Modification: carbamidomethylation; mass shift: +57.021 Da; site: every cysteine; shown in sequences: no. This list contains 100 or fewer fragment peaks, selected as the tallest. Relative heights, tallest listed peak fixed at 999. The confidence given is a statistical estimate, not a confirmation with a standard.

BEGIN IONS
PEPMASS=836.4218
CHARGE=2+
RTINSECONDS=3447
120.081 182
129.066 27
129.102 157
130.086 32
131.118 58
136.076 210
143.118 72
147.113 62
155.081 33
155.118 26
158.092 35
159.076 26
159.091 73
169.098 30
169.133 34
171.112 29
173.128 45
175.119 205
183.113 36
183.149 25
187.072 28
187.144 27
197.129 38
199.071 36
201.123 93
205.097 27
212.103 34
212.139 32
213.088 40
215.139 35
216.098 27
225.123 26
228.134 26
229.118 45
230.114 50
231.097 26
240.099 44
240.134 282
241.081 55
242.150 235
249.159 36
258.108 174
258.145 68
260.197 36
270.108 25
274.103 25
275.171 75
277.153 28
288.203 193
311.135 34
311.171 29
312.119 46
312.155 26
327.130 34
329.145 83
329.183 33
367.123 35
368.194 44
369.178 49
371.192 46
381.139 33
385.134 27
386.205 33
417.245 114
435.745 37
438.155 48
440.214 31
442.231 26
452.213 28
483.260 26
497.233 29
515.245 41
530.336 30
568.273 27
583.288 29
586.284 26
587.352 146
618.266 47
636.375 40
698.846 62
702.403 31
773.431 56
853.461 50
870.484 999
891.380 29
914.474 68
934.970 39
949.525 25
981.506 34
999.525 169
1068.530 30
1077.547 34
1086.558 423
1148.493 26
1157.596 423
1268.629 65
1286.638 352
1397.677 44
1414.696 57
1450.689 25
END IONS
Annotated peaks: y1 +R = 175.119; y2 +I = 288.203; y3 +E = 417.245; y4 +L = 530.336; y5 +G = 587.352; y6 +W = 773.431; y7 +P = 870.484; y7++ = 435.745; y8 +E = 999.525; y9 +S = 1086.558; y10 +A = 1157.596; y11 +E = 1286.638; y12 +Q = 1414.696; b3 +GSL = 258.145; b4 +Q = 386.205; b5 +E = 515.245; b6 +A = 586.284; y1-NH3 = 158.092; y7-NH3 = 853.461; y11-H2O = 1268.629; y12-NH3 = 1397.677; y12-H2O++ = 698.846; b3-H2O = 240.134; b4-H2O = 368.194; b4-NH3 = 369.178; b5-H2O = 497.233; b6-H2O = 568.273; internal GL-CO = 143.118; internal AS = 159.076; internal GL = 171.112; internal SL-CO = 173.128; internal SL-H2O = 183.113; internal SL = 201.123; internal QE-CO = 230.114; internal QE-H2O = 240.099; internal LQ = 242.150; internal QE = 258.108; internal QEA-H2O = 311.135; internal SLQ-H2O = 311.171; internal QEA = 329.145; internal SLQ = 329.183; internal LQE = 371.192; internal LQEA = 442.231; internal PWGLE = 583.288; immonium W = 159.091
ID: GSLQEASEPWGLEIR (prob. 0.99)
Molecular formula: C73H114N20O25
Precursor error: +1.6 ppm
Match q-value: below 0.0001
Taxon: Phaeodactylum tricornutum
Neutral mass: 1670.829 Da
Order not shown by the fragments: G1-L3

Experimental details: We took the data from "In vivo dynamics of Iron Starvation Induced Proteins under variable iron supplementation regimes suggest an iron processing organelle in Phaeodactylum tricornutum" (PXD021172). Material from Phaeodactylum tricornutum was analysed. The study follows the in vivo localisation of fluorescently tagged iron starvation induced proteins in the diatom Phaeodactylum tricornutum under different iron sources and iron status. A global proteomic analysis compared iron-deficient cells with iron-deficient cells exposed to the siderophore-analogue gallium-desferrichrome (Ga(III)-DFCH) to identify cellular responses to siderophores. The sample: material: cells. Proteins were cut into peptides with trypsin. Acquisition instrument: Q Exactive Plus.